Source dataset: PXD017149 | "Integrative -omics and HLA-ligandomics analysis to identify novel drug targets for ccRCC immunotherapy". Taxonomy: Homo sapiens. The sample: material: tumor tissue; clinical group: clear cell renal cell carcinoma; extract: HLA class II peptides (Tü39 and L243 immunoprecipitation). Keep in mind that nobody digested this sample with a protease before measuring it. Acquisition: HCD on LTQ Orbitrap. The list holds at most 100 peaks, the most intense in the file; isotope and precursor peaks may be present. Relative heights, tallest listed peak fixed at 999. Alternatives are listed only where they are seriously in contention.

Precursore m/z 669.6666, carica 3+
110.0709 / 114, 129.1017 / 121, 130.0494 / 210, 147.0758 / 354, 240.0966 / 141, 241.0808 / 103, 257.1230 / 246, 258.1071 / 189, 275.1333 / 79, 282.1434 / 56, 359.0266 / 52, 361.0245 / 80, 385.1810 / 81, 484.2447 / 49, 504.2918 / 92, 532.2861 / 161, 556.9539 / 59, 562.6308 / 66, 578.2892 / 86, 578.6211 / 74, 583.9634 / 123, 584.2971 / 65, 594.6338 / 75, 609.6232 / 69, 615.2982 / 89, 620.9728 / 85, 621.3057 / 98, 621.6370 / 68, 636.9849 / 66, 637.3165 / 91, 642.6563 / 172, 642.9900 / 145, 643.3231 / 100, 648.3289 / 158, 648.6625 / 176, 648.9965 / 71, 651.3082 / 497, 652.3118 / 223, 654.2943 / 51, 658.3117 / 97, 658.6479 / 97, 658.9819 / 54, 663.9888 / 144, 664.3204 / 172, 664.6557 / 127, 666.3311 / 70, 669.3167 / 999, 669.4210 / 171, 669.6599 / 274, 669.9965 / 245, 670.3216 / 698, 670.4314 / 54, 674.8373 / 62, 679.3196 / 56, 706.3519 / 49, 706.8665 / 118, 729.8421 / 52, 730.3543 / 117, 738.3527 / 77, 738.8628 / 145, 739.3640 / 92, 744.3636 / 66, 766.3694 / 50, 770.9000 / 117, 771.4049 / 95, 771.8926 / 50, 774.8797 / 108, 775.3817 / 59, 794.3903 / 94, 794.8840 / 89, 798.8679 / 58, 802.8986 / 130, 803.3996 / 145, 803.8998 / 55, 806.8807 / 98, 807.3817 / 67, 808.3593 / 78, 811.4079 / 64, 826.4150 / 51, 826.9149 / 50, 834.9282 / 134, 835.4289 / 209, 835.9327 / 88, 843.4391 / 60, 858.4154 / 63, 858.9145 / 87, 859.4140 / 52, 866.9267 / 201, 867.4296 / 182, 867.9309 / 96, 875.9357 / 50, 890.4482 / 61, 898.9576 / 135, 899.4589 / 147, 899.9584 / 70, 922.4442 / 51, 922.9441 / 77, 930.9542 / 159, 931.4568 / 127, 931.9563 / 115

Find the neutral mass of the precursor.
2005.978 Da, i.e. (m/z − 1.00728) × 3.

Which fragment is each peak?
m/z 147.08: y1
m/z 275.13: y2
m/z 738.35: y11²⁺
m/z 806.88: y12²⁺
m/z 282.14: b3
m/z 532.29: b5
m/z 679.32: b6
m/z 808.36: b7
m/z 674.84: b11²⁺
m/z 738.86: b12²⁺
m/z 802.90: b13²⁺
m/z 866.93: b14²⁺
m/z 930.95: b15²⁺
m/z 130.05: y1-NH3
m/z 257.12: y2-H2O
m/z 258.11: y2-NH3
m/z 385.18: y3-H2O
m/z 706.35: y11-CH4SO²⁺
m/z 729.84: y11-NH3²⁺
m/z 774.88: y12-CH4SO²⁺
m/z 744.36: b7-CH4SO
m/z 666.33: b11-NH3²⁺
m/z 730.35: b12-NH3²⁺
m/z 794.39: b13-NH3²⁺
m/z 858.42: b14-NH3²⁺
m/z 922.44: b15-NH3²⁺
m/z 504.29: a5
m/z 648.33: parent-CH4SO³⁺
m/z 663.99: parent-NH3³⁺
m/z 669.66: parent³⁺
m/z 110.07: imm H
m/z 648.66: parent-CH4SO³⁺ M+1
m/z 649.00: parent-CH4SO³⁺ M+2
m/z 664.32: parent-NH3³⁺ M+1
m/z 664.66: parent-NH3³⁺ M+2
m/z 670.00: parent³⁺ M+1
m/z 739.36: b12²⁺ M+1
m/z 775.38: y12-CH4SO²⁺ M+1
m/z 803.40: b13²⁺ M+1
m/z 803.90: b13²⁺ M+2
m/z 807.38: y12²⁺ M+1
m/z 858.91: b14-NH3²⁺ M+1
m/z 859.41: b14-NH3²⁺ M+2
m/z 867.43: b14²⁺ M+1
m/z 867.93: b14²⁺ M+2
m/z 922.94: b15-NH3²⁺ M+1
m/z 931.46: b15²⁺ M+1
m/z 931.96: b15²⁺ M+2

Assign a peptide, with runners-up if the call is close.
* [-17.0265]-QAVLHM[+15.9949]EQRKQQQQQQ 0.99